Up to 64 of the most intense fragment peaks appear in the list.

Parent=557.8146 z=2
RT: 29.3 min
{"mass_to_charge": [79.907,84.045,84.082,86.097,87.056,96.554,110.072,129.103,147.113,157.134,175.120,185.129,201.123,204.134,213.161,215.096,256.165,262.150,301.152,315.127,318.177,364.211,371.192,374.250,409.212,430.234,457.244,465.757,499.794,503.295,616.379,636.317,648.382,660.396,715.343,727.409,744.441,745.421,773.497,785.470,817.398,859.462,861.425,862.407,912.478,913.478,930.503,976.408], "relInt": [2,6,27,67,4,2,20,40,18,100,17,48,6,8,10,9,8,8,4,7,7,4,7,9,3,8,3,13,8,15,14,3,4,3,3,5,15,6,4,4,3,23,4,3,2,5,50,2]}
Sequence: AIADQLEAKR (99%)
Modifications: none
Theoretical neutral mass: 1113.6142 Da
Precursor mass error: +0.4 ppm
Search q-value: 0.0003
Species: Plasmodium falciparum
Measured neutral mass: 1113.615 Da
Peak assignments: 175.120 y1, 374.250 y3, 503.295 y4, 616.379 y5, 744.441 y6, 859.462 y7, 430.234 y7^2, 930.503 y8, 465.757 y8^2, 185.129 b2, 256.165 b3, 371.192 b4, 727.409 y6-17, 364.211 y6-17^2, 912.478 y8-18, 913.478 y8-17, 457.244 y8-17^2, 157.134 a2, 84.045 imm. E-18, 84.082 imm. K-17, 86.097 imm. L/I

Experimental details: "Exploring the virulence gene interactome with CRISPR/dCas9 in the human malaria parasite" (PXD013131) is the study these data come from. Biological source: Plasmodium falciparum 3D7. Formaldehyde cross-linked ring-stage parasites, nuclear chromatin sonicated, anti-HA immunoprecipitation of dCas9-3HA, on-bead trypsin/LysC digestion, C18 StageTip desalting; nanoLC-MS/MS data-dependent label-free on Q Exactive HF-X. Conditions of this sample: strain: 3D7. The peptides result from digestion with trypsin. Peptides were fragmented with HCD and the spectra were recorded on Q Exactive HF-X.